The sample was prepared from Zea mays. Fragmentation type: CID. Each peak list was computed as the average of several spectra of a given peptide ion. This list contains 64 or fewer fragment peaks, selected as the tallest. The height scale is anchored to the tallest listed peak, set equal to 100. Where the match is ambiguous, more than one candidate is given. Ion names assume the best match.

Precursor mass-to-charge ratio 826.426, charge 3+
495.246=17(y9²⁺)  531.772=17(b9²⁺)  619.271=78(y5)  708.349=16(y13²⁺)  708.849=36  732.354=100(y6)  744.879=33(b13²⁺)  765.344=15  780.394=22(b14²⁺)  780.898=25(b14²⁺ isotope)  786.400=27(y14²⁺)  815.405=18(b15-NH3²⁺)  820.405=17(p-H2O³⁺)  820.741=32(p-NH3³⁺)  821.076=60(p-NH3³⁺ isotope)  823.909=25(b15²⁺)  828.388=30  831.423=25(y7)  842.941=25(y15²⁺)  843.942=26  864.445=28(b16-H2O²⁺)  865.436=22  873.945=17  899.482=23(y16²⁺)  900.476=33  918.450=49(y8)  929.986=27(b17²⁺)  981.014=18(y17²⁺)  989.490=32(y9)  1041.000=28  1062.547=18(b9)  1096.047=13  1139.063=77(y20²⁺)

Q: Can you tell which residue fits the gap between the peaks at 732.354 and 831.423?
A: The spacing of 99.069 matches valine (V), whose residue mass is 99.068.

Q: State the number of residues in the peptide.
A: Residues: 22.

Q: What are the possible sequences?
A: SISDNYLLRPESLASVINENSR
Confidence in the match: firm

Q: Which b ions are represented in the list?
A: b9, b13, b14, b15 and b17.